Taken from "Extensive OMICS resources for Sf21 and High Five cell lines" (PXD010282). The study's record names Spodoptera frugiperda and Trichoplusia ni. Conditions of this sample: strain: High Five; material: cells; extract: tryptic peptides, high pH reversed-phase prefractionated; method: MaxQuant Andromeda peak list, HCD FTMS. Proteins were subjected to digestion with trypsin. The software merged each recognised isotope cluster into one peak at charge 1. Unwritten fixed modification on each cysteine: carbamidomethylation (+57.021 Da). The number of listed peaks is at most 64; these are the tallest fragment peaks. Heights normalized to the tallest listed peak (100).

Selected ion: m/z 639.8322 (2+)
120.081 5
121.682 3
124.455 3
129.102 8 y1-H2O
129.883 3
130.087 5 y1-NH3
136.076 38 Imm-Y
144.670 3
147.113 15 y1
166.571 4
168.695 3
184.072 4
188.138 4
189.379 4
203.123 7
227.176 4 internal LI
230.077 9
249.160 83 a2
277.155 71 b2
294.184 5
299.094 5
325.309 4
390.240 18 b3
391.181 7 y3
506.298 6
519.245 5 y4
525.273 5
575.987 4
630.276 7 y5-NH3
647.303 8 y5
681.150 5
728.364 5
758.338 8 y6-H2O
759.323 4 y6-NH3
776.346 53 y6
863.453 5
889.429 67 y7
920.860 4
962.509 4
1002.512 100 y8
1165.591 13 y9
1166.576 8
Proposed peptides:
* IYLIEQQDEK	high
Mods: none; Molecular formula: C57H91N13O20; Cleavages seen: 8 of 9; Taxon: Trichoplusia ni; Precursor neutral mass: 1277.650 Da; Residues the ladder does not order: D8-E9